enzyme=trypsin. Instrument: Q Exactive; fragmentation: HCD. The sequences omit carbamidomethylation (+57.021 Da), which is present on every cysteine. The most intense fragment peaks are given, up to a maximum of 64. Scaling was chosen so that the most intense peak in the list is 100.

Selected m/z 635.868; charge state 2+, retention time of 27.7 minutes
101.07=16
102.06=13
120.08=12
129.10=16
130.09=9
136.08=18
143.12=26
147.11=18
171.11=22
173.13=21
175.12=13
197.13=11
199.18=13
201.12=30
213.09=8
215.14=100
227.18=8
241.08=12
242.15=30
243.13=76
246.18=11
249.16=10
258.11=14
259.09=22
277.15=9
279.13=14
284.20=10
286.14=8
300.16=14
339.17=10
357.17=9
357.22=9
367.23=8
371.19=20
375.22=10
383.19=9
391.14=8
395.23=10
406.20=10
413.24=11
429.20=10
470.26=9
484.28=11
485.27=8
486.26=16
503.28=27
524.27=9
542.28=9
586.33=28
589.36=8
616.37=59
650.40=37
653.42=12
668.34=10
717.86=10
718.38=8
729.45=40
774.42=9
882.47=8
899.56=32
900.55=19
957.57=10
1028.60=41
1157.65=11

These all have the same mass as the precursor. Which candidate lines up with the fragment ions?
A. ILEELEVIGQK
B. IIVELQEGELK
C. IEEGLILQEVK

Answer: C
Matched fragment ions of the b and y series: 3 for A, 3 for B and 12 for C.

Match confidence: confident, 99%
Peaks accounted for: y1 = 147.11, y2 = 246.18, y3 = 375.22, y4 = 503.28, y5 = 616.37, y6 = 729.45, y8 = 899.56, y9 = 1028.60, y10 = 1157.65, b2 = 243.13, b4 = 429.20, b5 = 542.28, y1-H2O = 129.10, y1-NH3 = 130.09, y4-H2O = 485.27, y4-NH3 = 486.26, b5-H2O = 524.27, a2 = 215.14, internal GL-CO = 143.12, internal GL = 171.11, internal LI-CO = 199.18, internal LI = 227.18, internal EE-H2O = 241.08, internal LQ = 242.15, internal QE = 258.11, internal EE = 259.09, internal GLI = 284.20, internal EGL = 300.16, internal LQE = 371.19, internal EGLI = 413.24, internal LQEV = 470.26, internal ILQE = 484.28, Imm-Q = 101.07, Imm-E = 102.06